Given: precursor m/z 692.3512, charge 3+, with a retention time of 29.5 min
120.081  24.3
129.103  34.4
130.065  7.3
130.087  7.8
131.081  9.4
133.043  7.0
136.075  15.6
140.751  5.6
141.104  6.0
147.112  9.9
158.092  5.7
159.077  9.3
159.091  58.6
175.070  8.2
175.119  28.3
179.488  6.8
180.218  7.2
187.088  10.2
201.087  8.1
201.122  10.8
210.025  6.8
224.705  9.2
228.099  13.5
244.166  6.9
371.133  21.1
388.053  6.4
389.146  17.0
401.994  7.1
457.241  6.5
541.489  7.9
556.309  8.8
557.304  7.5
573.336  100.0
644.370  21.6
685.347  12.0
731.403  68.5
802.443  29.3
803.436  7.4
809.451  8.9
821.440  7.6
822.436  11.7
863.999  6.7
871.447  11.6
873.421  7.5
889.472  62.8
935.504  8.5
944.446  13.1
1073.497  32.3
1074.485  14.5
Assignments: 175.119 y1, 573.336 y5, 644.370 y6, 731.403 y7, 802.443 y8, 889.472 y9, 389.146 b3, 873.421 b7, 944.446 b8, 1073.497 b9, 158.092 y1-NH3, 556.309 y5-NH3, 557.304 y11-H2O++, 371.133 b3-H2O, 175.070 a2, 131.081 int(SA-CO), 159.077 int(SA), 201.087 int(AE), 201.122 int(IS), 457.241 int(KQAE), 159.091 immonium W
Best hit: DSWLDKQAEISASAPTSLR
Reliability: 99%
Mass error: -0.6 ppm
Share of listed intensity explained: 65%
Bond coverage: 10 of 18
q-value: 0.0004
Source protein: Sex hormone-binding globulin (SHBG, P04278)
Neutral mass: 2074.032 Da
Order taken from the database: D1-W3, L4-Q7, P15-L18

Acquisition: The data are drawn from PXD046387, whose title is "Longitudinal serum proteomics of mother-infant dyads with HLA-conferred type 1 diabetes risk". Taxonomy: Homo sapiens. Serum diluted in 8 M urea, reduced (DTT), alkylated (IAA), trypsin digested, SepPak desalted; 500 ng on EASY-nLC 1200 with 40 cm C18 column, Q Exactive HF, data-dependent top-15 HCD. The sample: material: serum; clinical group: HLA-conferred type 1 diabetes risk; time: time of delivery. Protein cleavage by trypsin. Instrument: Q Exactive HF, HCD.